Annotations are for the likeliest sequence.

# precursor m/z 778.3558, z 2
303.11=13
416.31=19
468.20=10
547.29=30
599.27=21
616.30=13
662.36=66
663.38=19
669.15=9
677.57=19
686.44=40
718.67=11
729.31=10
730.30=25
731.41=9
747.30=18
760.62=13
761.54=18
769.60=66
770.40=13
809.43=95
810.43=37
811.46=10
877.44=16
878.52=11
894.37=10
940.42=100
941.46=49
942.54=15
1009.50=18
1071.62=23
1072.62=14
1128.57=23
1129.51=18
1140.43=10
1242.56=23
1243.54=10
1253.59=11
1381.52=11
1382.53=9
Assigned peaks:
  303.11 y2
  416.31 y3
  547.29 y4
  662.36 y5
  809.43 y6
  940.42 y7
  1071.62 y8
  1128.57 y9
  1242.56 y10
  686.44 y11^2
  616.30 b6
  747.30 b7
  894.37 b8
  1009.50 b9
  1140.43 b10
  1253.59 b11
  1381.52 b12
  468.20 b5-NH3
  599.27 b6-NH3
  729.31 b7-H2O
  730.30 b7-NH3
  877.44 b8-NH3
  769.60 parent-H2O^2
  663.38 y5 iso1
  731.41 b7-NH3 iso1
  810.43 y6 iso1
  878.52 b8-NH3 iso1
  941.46 y7 iso1
  1072.62 y8 iso1
  1129.51 y9 iso1
  1243.54 y10 iso1
  1382.53 b12 iso1
First choice: LAENGMMFDMLQR
Probability correct: 99%
Monoisotopic mass: 1554.6993 Da; Precursor error: -1.4 ppm; Matched intensity: 89%; Cleavages seen: 11 of 12; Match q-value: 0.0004; Order not shown by the fragments: L1-A2

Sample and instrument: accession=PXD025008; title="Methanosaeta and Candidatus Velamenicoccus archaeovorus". Peptides were generated by digestion with trypsin. How were the spectra acquired? On LTQ Orbitrap Velos, using CID. Fragments were measured at unit resolution, so match them within 0.5 m/z.